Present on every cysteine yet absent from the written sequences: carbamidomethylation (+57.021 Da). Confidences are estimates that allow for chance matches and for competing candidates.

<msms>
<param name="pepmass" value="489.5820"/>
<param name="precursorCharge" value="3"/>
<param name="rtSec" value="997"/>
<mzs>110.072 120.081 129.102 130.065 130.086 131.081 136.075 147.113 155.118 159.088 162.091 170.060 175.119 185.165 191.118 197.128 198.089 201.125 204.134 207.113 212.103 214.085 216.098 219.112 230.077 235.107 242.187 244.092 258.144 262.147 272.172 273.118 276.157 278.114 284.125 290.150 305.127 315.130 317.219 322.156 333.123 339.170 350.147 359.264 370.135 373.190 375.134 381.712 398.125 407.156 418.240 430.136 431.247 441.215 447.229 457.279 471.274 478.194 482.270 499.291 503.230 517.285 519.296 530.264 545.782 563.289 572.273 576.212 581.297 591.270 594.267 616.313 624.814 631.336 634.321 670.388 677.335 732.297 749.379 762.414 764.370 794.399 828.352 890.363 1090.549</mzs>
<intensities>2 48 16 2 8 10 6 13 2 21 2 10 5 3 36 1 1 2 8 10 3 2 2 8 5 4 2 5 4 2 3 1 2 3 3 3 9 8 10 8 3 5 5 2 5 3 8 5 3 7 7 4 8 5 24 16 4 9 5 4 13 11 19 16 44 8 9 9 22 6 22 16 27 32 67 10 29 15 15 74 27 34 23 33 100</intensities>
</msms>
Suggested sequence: AFSAGGDVKDCVLK
Chance of being right: 0.99
PTMs: only the fixed ones | Molecular formula: C63H103N17O21S | Error: +0.4 ppm | Explained intensity: 51% | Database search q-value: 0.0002 | Observed mass: 1465.724 Da
Fragment annotation:
mz,ion
120.081,imm. F
129.102,y1-H2O
130.086,y1-NH3
147.113,y1
191.118,a2
198.089,internal SAG-H2O
207.113,internal FS-CO
216.098,internal SAG
219.112,b2
230.077,internal GGD
235.107,internal FS
242.187,y2-H2O
273.118,internal SAGG
359.264,y3
373.190,internal CVL
375.134,internal DCV
381.712,y6++
431.247,y7++
503.230,internal VKDC
519.296,y4
545.782,y10++
581.297,y11++
616.313,y5-H2O
624.814,y12++
634.321,y5
762.414,y6
1090.549,y10

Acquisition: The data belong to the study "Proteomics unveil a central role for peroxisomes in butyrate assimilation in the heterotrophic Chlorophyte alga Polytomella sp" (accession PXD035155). Species of origin: Polytomella sp. SAG 198.80. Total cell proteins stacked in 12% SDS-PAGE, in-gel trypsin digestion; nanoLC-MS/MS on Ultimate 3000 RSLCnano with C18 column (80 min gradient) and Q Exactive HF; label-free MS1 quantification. The sample: strain: SAG 198.80; material: cells; medium: HBP medium with butyrate (1 gC/L); time: exponential growth phase. Peptides were produced with trypsin as the protease. Instrument | Q Exactive HF.